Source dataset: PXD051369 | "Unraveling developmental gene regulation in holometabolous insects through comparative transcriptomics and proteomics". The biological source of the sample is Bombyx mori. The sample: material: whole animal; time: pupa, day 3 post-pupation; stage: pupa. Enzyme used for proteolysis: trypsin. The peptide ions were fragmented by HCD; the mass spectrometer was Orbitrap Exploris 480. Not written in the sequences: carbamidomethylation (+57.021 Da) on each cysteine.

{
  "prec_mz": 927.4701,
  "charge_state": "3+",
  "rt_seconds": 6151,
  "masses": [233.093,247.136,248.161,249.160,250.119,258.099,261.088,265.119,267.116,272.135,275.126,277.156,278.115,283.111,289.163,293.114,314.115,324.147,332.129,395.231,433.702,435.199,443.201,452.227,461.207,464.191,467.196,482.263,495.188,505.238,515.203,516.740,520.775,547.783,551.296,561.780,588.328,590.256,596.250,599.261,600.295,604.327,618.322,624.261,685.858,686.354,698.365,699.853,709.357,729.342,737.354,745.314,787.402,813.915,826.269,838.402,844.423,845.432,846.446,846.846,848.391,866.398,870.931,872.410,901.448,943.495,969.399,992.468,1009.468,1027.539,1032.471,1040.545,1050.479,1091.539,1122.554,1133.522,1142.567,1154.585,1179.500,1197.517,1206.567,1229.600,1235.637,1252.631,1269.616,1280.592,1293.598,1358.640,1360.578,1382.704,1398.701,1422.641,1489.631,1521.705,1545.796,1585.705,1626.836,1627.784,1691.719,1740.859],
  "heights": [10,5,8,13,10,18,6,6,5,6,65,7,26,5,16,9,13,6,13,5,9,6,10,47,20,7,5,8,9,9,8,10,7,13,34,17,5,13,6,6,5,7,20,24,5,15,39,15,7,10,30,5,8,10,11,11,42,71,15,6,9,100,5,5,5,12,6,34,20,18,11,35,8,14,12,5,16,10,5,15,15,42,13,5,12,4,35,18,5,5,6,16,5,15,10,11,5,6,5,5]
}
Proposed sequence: YNWALSHHIIYIDNPVGTGFSFTK, 99%
Modified residues: none
Precursor mass error: +4.5 ppm
Backbone bonds with an ion: 17 of 23
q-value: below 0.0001
Observed mass: 2779.388 Da
Peaks accounted for:
248.161  y2
395.231  y3
482.263  y4
686.354  y6
787.402  y7
844.423  y8
943.495  y9
1040.545  y10
520.775  y10++
1154.585  y11
1269.616  y12
1382.704  y13
278.115  b2
464.191  b3
872.410  b7
1009.468  b8
505.238  b8++
1122.554  b9
561.780  b9++
1235.637  b10
618.322  b10++
1398.701  b11
699.853  b11++
813.915  b13++
1740.859  b14
870.931  b14++
261.088  b2-NH3
250.119  a2
Probable co-eluting peptide: HHWYLEPSM[+15.9949]YESDVM[+15.9949]FFVYNR, 3+, precursor 928.07. Ions: b2 275.126, y2 289.163, y3 452.227, b3 461.207, y4 551.296, y5 698.365, b5 737.354, y6 845.432, b6 866.398, y7 992.468, b8 1050.479, y8 1091.539, b9 1197.517, y9 1206.567, y10 1293.598, b10 1360.578, y11 1422.641, b11 1489.631, y12 1585.705